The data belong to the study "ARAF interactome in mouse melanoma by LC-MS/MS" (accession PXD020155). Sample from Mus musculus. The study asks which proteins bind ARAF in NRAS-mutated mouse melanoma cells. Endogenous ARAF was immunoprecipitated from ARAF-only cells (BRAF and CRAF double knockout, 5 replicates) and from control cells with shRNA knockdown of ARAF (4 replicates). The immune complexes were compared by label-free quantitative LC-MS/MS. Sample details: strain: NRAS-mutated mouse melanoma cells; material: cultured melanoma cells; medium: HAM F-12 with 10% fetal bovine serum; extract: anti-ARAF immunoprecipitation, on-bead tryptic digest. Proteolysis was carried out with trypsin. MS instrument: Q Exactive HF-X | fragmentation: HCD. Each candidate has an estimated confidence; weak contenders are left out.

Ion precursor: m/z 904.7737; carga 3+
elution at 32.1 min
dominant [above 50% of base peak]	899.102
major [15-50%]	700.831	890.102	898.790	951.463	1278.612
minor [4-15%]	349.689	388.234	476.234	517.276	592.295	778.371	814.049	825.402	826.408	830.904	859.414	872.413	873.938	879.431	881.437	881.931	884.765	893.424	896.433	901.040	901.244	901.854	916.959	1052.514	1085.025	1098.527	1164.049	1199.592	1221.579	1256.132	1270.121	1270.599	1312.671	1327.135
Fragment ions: 388.234 y3, 517.276 y4, 951.463 y8, 476.234 y8^2, 1052.514 y9, 1199.592 y10, 1312.671 y11, 1221.579 y22^2, 1278.612 y23^2, 349.689 b6^2, 700.831 b13^2, 830.904 b15^2, 881.437 b16^2, 1098.527 b20^2, 872.413 b16-H2O^2, 899.102 prec-NH3^3, 881.931 b16^2 M+1
Top candidate: RNSSPRSPTNSSEIFTPAHEENVR, probability 90%
Molecular formula: C112H178N38O41
Monoisotopic mass: 2711.3012 Da
Precursor error: -0.7 ppm
Order not shown by the fragments: S3-R6, S7-E13, P17-E20, N22-R24